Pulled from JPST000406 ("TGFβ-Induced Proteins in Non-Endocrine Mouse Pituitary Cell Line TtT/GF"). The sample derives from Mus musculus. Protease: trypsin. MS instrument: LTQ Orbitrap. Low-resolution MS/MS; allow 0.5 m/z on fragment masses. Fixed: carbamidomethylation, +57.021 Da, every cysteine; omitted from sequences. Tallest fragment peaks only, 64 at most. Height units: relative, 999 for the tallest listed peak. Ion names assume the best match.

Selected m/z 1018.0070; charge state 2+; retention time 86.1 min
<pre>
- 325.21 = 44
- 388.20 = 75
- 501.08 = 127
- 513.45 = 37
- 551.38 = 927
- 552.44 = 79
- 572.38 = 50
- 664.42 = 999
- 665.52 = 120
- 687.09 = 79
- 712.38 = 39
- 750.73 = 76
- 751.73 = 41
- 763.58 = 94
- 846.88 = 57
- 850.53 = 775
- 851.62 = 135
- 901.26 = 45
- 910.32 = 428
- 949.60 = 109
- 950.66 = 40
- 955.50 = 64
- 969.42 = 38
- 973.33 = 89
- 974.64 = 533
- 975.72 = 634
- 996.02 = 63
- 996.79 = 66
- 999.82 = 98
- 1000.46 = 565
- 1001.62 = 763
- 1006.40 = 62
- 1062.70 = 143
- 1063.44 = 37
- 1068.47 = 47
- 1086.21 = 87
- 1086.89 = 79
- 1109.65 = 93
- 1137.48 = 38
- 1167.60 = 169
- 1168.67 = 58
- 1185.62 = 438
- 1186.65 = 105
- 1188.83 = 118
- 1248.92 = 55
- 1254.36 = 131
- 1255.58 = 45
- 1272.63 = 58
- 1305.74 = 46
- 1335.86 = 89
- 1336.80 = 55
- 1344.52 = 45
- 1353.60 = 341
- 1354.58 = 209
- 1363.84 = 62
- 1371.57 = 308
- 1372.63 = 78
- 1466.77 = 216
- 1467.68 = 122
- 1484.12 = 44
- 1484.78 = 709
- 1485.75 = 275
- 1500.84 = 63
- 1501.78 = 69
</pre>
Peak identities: 325.21 is y3 +GSR(+6.02); 551.38 is y5 +PE; 664.42 is y6 +L; 763.58 is y7 +V; 850.53 is y8 +S; 949.60 is y9 +V; 1062.70 is y10 +L; 1363.84 is y12 +DW; 910.32 is y16^2+; 973.33 is b8; 1185.62 is b10 +LV; 1272.63 is b11 +S; 1371.57 is b12 +V; 1484.78 is b13 +L; 955.50 is b8-H2O; 1068.47 is b9-H2O; 1167.60 is b10-H2O; 1353.60 is b12-H2O; 1466.77 is b13-H2O; 552.44 is y5 isotope; 665.52 is y6 isotope; 851.62 is y8 isotope; 950.66 is y9 isotope; 1186.65 is b10 isotope; 1354.58 is b12-H2O isotope; 1372.63 is b12 isotope; 1467.68 is b13-H2O isotope; 1485.75 is b13 isotope
First choice: DTPTQEDWLVSVLPEGSR(+6.02) (0.99)
PTMs: a heavy SILAC label on R18
Monoisotopic mass: 2034.0001 Da
Precursor error: -0.3 ppm
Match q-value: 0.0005
From protein: Xaa-Pro aminopeptidase 1 (Xpnpep1, Q6P1B1)
Location: 99-116
Measured neutral mass: 2033.999 Da